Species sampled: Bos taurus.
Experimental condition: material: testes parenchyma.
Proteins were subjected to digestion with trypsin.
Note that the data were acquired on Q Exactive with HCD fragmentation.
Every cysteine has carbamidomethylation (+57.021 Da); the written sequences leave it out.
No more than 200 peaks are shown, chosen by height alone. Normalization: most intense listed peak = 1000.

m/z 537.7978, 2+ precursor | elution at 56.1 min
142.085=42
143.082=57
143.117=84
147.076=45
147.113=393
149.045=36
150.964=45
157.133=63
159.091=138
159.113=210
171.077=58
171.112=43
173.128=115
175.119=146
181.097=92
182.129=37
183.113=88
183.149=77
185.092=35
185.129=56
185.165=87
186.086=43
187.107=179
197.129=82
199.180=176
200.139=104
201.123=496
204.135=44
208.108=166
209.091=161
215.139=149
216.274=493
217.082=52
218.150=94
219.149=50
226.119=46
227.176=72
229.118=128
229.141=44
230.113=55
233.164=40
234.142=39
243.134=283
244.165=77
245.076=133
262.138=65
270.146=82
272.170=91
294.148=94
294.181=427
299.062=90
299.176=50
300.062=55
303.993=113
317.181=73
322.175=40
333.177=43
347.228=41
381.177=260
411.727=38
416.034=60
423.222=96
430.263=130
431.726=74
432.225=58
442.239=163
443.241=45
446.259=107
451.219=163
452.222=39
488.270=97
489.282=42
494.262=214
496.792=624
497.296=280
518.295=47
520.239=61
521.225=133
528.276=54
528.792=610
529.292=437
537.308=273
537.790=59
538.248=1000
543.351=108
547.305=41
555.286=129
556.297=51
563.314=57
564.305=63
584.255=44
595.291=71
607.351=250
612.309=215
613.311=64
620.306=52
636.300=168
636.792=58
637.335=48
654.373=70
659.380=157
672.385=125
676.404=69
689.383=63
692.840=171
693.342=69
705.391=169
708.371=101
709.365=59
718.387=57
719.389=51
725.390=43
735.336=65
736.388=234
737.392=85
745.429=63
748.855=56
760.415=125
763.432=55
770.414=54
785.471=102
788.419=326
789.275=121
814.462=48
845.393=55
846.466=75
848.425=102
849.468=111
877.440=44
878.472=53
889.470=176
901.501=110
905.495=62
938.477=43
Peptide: QPIELLSM(ox)K [confident, 99%]
Elemental formula: C47H83N11O15S
Monoisotopic mass: 1073.5791 Da
Matched intensity: 25%
Backbone bonds with an ion: 7 of 8
Source protein: Pre-mRNA-splicing factor SPF27 (BCAS2, Q5E9D4)
Precursor neutral mass: 1073.581 Da
Ions assigned:
147.113,y1
294.148,y2
381.177,y3
494.262,y4
607.351,y5
736.388,y6
849.468,y7
226.119,b2
317.181,y3-CH4SO
430.263,y4-CH4SO
543.351,y5-CH4SO
718.387,y6-H2O
785.471,y7-CH4SO
208.108,b2-H2O
209.091,b2-NH3
322.175,b3-NH3
451.219,b4-NH3
563.314,b5-H2O
564.305,b5-NH3
676.404,b6-H2O
763.432,b7-H2O
528.792,prec-H2O^2+
452.222,b4-NH3 isotope
529.292,prec-H2O^2+ isotope
719.389,y6-H2O isotope
737.392,y6 isotope